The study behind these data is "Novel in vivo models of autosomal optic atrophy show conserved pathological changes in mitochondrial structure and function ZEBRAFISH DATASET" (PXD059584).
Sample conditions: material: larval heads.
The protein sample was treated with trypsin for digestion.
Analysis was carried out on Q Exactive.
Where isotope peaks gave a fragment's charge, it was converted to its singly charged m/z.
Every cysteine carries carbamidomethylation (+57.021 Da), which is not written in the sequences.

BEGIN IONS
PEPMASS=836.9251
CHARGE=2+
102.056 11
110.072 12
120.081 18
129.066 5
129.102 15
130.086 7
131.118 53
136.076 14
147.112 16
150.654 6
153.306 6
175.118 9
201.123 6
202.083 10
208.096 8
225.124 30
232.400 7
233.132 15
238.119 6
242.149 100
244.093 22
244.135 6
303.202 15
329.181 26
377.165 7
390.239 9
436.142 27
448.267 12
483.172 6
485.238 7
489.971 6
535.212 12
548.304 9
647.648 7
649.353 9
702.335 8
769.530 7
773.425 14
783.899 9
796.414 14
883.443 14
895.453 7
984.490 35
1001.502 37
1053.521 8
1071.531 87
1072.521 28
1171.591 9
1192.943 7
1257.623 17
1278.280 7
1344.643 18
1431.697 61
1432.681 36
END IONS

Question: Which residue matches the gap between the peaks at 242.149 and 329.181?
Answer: The spacing comes out at 87.032. That corresponds to serine (S), residue mass 87.032.

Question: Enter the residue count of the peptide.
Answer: The peptide has 17 residues.

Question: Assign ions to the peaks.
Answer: 147.11 = y1 +K, 303.20 = y3 +GV, 390.24 = y4 +S, 548.30 = y6 +TG, 649.35 = y7 +T, 796.41 = y8 +F, 883.44 = y9 +S, 984.49 = y10 +T, 1071.53 = y11 +S, 1257.62 = y13 +SV, 1344.64 = y14 +S, 1431.70 = y15 +S, 242.15 = b2 +LQ, 329.18 = b3 +S, 129.10 = y1-H2O, 130.09 = y1-NH3, 1053.52 = y11-H2O, 225.12 = b2-NH3, 485.24 = b5-H2O, 202.08 = GSG internal, 120.08 = immonium F

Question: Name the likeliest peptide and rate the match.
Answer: LQSSSVSTSFTTGSGVK, 0.99

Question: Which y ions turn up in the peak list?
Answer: y1, y3, y4, y6, y7, y8, y9, y10, y11, y13, y14 and y15.